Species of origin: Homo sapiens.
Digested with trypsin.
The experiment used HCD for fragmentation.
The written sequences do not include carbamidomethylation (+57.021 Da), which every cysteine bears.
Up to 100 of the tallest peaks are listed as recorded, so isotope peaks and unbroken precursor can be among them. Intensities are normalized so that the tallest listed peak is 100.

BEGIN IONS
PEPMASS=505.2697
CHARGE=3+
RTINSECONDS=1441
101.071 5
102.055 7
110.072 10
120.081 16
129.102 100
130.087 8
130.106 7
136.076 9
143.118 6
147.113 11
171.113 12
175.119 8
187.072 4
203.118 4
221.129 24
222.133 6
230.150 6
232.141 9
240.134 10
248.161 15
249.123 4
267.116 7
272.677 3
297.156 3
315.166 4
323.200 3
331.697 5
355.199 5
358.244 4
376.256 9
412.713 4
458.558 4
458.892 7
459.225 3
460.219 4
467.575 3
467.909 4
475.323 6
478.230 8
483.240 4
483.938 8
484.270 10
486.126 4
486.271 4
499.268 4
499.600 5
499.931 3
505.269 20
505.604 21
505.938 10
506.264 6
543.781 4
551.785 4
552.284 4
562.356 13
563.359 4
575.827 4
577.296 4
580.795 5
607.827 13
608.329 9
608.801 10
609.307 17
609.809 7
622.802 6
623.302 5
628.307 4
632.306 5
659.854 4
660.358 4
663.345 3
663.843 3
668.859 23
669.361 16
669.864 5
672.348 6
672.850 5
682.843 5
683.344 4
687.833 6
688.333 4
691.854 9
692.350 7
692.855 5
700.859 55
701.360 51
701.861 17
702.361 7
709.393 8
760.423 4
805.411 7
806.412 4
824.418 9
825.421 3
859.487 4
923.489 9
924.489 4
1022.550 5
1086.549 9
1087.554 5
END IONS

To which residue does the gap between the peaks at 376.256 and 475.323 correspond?
They sit 99.067 apart, and that matches valine (V) (residue mass 99.068).

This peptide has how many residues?
13 residues in total.

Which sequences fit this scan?
IGEKYVDM(ox)SVKTK (prob. 99%)

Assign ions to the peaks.
ion	m/z
E immonium	102.055
y1-H2O	129.102
y1-NH3	130.087
y1-H2O isotope	130.106
Y immonium	136.076
a2	143.118
y1	147.113
b2	171.113
y2-H2O	230.150
y2	248.161
y5-H2O++	272.677
internal GEK-H2O	297.156
internal GEK	315.166
y6-CH4SO++	323.200
y6++	355.199
y3-H2O	358.244
y3	376.256
y7++	412.713
y12+++	467.575
y12+++ isotope	467.909
y4	475.323
internal GEKY	478.230
prec-CH4SO+++	483.938
prec-CH4SO+++ isotope	484.270
prec-H2O+++	499.268
prec-H2O+++ isotope	499.600
prec-H2O+++ 2nd isotope	499.931
prec+++	505.269
prec+++ isotope	505.604
prec+++ 2nd isotope	505.938
internal KYVD	506.264
y9++	543.781
y5	562.356
y5 isotope	563.359
y10-CH4SO++	575.827
y10++	607.827
y10++ isotope	608.329
y11-H2O++	663.345
y11-H2O++ isotope	663.843
y12-CH4SO++	668.859
y12-CH4SO++ isotope	669.361
y12-CH4SO++ 2nd isotope	669.864
y11++	672.348
y11++ isotope	672.850
y12-H2O++	691.854
y12-H2O++ isotope	692.350
y12-H2O++ 2nd isotope	692.855
y12++	700.859
y12++ isotope	701.360
y12++ 2nd isotope	701.861
y12++ 3rd isotope	702.361
y6	709.393
y7-CH4SO	760.423
b7	805.411
b7 isotope	806.412
y7	824.418
y7 isotope	825.421
y8-CH4SO	859.487
y8	923.489
y8 isotope	924.489
y9-CH4SO	1022.550
y9	1086.549
y9 isotope	1087.554